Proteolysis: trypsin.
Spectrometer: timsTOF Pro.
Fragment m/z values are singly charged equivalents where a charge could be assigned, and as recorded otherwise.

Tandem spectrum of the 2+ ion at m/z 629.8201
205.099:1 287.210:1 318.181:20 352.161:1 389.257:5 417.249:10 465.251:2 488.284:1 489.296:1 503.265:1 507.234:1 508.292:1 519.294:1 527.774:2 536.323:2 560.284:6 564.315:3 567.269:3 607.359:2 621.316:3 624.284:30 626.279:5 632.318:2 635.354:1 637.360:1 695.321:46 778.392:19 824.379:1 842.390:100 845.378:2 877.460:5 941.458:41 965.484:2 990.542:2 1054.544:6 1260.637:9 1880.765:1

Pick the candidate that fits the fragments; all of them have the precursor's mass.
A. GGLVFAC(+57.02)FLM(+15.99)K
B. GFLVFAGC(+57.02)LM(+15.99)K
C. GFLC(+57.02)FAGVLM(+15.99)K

Option B. Matching b and y ions: 1 for A, 12 for B and 6 for C.

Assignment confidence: 99%
Peaks accounted for: 205.099 is b2, 318.181 is b3, 389.257 is a4, 417.249 is b4, 503.265 is y4-CH4SO, 527.774 is y9^2+, 536.323 is a5, 560.284 is y5-CH4SO, 564.315 is b5, 607.359 is a6, 624.284 is y5, 635.354 is b6, 695.321 is y6, 778.392 is y7-CH4SO, 842.390 is y7, 877.460 is y8-CH4SO, 941.458 is y8, 965.484 is b9, 990.542 is y9-CH4SO, 1054.544 is y9